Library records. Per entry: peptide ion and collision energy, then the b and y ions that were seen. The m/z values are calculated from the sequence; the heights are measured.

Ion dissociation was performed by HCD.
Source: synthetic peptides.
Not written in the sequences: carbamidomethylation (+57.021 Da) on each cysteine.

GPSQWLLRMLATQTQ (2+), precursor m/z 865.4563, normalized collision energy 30
147.076 77 y1
155.081 15 b2
242.114 7 b3
248.124 100 y2
370.172 11 b4
376.183 14 y3
477.230 12 y4
535.284 8 b9 2+
548.267 9 y5
556.251 7 b5
591.826 5 b10 2+
627.345 5 b11 2+
677.869 7 b12 2+
792.422 8 b14 2+
938.521 16 b8
948.493 17 y8
1061.577 17 y9
1069.561 16 b9
1174.661 18 y10
1182.645 47 b10
1253.682 57 b11
1354.730 22 b12
1360.741 12 y11
1482.789 21 b13
1583.836 10 b14

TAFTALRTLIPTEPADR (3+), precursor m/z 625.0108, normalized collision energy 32
173.092 32 b2
175.119 23 y1
181.095 6 y3 2+
229.622 2 y4 2+
320.160 5 b3
361.183 1 y3
381.219 3 b7 2+
393.193 46 y7 2+
431.743 6 b8 2+
458.236 43 y4
488.285 2 b9 2+
587.278 16 y5
634.852 2 y11 2+
688.326 21 y6
691.394 10 y12 2+
726.912 11 y13 2+
761.430 4 b7
777.436 29 y14 2+
785.379 100 y7
850.970 56 y15 2+
862.478 13 b8
886.489 5 y16 2+
898.463 4 y8
975.562 27 b9
1088.646 25 b10

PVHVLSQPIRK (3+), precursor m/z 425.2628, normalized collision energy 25
147.113 17 y1
197.128 19 b2
217.132 4 b4 2+
257.179 29 y4 2+
273.674 10 b5 2+
317.190 10 b6 2+
334.187 15 b3
364.724 7 y6 2+
381.219 10 b7 2+
416.298 5 y3
421.266 6 y7 2+
433.256 24 b4
470.801 14 y8 2+
513.351 100 y4
539.330 62 y9 2+
546.340 11 b5
588.864 11 y10 2+
633.372 11 b6
641.409 6 y5
728.441 12 y6
841.525 7 y7